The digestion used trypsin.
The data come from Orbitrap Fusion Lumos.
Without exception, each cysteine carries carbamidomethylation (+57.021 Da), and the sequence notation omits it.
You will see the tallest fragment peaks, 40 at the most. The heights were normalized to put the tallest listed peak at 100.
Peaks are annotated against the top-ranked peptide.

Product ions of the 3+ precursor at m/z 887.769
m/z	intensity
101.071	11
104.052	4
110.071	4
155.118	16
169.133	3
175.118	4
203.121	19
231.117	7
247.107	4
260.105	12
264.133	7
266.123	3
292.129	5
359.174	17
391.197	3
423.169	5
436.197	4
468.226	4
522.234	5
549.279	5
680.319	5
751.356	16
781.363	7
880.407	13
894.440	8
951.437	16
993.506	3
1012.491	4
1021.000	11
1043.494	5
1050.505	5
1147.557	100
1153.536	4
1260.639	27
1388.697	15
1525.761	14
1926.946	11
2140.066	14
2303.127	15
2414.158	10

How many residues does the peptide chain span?
24 residues long.

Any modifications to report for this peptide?
Negative.

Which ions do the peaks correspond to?
m/z 175.12: y1+ +R
m/z 436.20: y3+ +TC
m/z 549.28: y4+ +L
m/z 680.32: y5+ +M
m/z 751.36: y6+ +A
m/z 880.41: y7+ +E
m/z 951.44: y8+ +A
m/z 1050.51: y9+ +V
m/z 1147.56: y10+ +P
m/z 1260.64: y11+ +L
m/z 1388.70: y12+ +Q
m/z 1525.76: y13+ +H
m/z 1926.95: y18+
m/z 1021.00: y19++ +N
m/z 2140.07: y20+ +V
m/z 2303.13: y21+ +Y
m/z 231.12: b2+ +VM
m/z 359.17: b3+ +Q
m/z 522.23: b4+ +Y
m/z 1012.49: y19-NH3++
m/z 2414.16: y22-NH3+
m/z 203.12: a2+
m/z 260.11: internal MQ
m/z 264.13: internal QY-CO
m/z 266.12: internal HQ
m/z 292.13: internal QY
m/z 391.20: internal QYV
m/z 423.17: internal MQY
m/z 101.07: immonium Q
m/z 104.05: immonium M
m/z 110.07: immonium H

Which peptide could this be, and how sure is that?
1. VMQYVNGAATTHQLPVAEAMLTCR | 99%